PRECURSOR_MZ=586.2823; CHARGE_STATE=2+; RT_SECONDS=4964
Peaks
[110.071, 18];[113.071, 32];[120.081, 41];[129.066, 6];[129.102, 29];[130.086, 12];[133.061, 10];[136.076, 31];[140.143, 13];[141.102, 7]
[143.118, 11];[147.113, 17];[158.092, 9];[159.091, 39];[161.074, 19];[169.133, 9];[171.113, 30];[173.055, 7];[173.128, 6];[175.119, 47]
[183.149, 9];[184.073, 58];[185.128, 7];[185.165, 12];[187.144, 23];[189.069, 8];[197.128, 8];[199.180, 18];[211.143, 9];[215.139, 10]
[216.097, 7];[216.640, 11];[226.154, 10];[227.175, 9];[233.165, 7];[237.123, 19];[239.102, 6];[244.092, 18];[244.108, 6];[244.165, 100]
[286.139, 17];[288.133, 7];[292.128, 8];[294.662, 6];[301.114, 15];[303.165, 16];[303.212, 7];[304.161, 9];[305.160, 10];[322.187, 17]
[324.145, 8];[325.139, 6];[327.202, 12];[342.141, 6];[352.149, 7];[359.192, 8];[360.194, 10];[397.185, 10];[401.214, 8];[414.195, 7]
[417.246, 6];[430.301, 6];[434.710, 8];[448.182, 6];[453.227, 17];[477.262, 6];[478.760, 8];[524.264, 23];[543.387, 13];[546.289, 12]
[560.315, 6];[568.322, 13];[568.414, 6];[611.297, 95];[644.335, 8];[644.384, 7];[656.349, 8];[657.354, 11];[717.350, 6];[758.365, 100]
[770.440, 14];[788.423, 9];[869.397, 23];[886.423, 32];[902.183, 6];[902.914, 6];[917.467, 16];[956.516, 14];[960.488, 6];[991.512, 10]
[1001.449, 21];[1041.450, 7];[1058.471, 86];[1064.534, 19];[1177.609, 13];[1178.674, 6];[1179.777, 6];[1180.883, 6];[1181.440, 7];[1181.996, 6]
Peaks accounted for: 120.081: imm F | 143.118: a2 | 158.092: y1-NH3 | 171.113: b2 | 175.119: y1 | 286.139: b3 | 301.114: GDQ internal | 305.160: y2-NH3 | 322.187: y2 | 414.195: b4 | 434.710: y7-H2O++ | 448.182: GDQF internal | 453.227: y3 | 524.264: y4 | 611.297: y5 | 758.365: y6 | 869.397: y7-NH3 | 886.423: y7 | 1001.449: y8 | 1041.450: y9-NH3 | 1058.471: y9
Putative IDs:
- IGDQFSAMFR (0.99)
Modified residues: none; Intensity explained: 38%; Bonds covered: 9 of 9

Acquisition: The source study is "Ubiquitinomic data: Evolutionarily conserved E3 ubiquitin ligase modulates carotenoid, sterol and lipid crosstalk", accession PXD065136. This one is from Phaffia rhodozyma. Conditions of this sample: strain: CBS 6938; material: cells; time: 12 h culture; extract: K-ε-GG ubiquitin remnant peptide enrichment. Digestion protease: trypsin. The instrument in this experiment was Q Exactive HF-X; ions were fragmented by HCD.